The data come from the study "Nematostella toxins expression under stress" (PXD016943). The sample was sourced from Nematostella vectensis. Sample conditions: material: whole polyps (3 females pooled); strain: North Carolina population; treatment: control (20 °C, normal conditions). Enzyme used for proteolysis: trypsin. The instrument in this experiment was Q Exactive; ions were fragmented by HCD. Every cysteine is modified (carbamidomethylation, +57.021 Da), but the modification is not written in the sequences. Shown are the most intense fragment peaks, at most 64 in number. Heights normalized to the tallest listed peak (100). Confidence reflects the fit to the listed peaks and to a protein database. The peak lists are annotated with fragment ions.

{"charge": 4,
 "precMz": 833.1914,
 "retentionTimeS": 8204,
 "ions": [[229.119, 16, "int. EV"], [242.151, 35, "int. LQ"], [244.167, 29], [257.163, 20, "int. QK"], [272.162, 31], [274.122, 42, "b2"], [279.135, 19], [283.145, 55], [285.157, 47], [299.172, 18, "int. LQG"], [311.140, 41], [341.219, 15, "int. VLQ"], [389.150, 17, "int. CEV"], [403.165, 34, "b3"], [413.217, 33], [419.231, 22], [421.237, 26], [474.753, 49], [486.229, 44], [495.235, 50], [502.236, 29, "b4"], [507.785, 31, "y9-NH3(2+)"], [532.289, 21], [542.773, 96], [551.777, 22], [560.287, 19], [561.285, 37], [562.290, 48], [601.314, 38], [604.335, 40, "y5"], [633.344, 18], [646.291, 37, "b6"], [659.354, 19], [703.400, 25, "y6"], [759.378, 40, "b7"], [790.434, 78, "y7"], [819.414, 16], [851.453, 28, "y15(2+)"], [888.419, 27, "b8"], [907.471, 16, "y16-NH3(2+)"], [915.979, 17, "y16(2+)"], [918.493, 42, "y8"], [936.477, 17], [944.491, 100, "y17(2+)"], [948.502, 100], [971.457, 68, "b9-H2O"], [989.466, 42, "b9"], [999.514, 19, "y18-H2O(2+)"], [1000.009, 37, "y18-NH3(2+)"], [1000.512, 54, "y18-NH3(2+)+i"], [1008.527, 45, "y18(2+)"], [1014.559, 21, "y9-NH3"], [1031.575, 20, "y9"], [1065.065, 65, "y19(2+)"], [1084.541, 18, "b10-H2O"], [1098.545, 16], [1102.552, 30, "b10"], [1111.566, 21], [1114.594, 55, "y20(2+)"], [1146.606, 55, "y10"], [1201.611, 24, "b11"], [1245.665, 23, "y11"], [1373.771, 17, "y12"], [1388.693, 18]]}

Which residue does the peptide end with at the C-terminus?
Lysine, symbol K.

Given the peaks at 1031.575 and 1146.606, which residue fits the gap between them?
The interval measures 115.031 and matches aspartate (D), residue mass 115.027.

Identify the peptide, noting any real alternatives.
1. ICEVSGIETIVLQGEEAQKVDLQSVENTLK (99%)

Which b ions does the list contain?
b2, b3, b4, b6, b7, b8, b9, b10 and b11.